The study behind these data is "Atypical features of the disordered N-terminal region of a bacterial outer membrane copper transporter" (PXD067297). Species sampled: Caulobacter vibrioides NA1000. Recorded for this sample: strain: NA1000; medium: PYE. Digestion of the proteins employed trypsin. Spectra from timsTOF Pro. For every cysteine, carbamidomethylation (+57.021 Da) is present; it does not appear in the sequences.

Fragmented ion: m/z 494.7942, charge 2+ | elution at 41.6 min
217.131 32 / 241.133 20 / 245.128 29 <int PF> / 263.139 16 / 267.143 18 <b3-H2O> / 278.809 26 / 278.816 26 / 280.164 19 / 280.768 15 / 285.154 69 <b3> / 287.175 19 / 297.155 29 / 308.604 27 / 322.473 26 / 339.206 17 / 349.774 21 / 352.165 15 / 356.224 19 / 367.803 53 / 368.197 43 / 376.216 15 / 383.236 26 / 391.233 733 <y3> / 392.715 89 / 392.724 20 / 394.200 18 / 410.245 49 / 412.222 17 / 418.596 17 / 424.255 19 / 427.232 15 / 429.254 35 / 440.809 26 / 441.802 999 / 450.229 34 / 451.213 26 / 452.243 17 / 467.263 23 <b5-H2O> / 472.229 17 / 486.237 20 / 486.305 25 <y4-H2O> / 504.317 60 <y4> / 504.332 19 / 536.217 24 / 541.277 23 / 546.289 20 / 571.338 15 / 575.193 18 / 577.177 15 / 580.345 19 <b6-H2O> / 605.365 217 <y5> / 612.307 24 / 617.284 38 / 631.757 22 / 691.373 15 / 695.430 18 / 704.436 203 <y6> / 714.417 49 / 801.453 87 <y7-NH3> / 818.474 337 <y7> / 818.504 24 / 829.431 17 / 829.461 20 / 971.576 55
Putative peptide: GLNVTIPFK
Certainty: confident
Also possible: none found
Theoretical neutral mass: 987.5753 Da; Error: -1.5 ppm; Matched intensity: 44%; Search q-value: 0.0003; Protein match: Shikimate dehydrogenase (NADP(+)) (aroE, B8GWW0); Stretches of unproven order: G1-L2, P7-K9